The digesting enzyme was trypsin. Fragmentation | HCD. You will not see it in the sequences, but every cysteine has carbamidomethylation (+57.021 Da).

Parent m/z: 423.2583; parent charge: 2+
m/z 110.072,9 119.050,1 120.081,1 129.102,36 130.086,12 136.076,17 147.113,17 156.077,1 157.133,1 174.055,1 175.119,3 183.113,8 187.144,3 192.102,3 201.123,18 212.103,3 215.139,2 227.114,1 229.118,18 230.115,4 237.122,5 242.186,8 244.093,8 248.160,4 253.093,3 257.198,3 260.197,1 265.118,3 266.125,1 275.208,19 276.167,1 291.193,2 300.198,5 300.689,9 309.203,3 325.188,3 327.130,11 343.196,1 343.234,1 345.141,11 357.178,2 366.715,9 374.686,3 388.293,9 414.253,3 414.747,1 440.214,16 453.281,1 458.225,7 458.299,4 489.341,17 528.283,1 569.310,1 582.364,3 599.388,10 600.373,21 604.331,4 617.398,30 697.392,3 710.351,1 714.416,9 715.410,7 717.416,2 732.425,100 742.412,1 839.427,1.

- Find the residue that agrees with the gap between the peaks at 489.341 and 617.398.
  The gap is 128.057, which matches glutamine (Q), residue mass 128.059.

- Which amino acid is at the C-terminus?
  That is lysine (K).

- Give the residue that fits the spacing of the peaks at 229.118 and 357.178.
  Observed 128.060, residue mass 128.059, matched to glutamine (Q).

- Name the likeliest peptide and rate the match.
  LN[Deamidated]QTLKK
Assignment confidence: very strong, 99%
Alternative assignments: none in contention

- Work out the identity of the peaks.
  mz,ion
732.425,y6
129.102,y1-H2O
617.398,y5
600.373,y5-NH3
275.208,y2
229.118,b2
201.123,a2
147.113,y1
489.341,y4
440.214,b4-H2O
130.086,y1-NH3
345.141,internal N[Deamidated]QT
327.130,internal N[Deamidated]QT-H2O
599.388,y5-H2O
388.293,y3
366.715,y6^2
300.689,y5-NH3^2
714.416,y6-H2O
242.186,internal LK
244.093,internal N[Deamidated]Q
458.225,b4
300.198,y5-H2O^2
230.115,internal QT
414.253,precursor-H2O^2
187.144,internal TL-CO
309.203,y5^2
257.198,y2-H2O
212.103,internal QT-H2O
325.188,internal QTL-H2O
357.178,b3
215.139,internal TL
343.234,internal TLK
414.747,precursor-NH3^2
343.196,internal QTL

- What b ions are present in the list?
  b2, b3 and b4.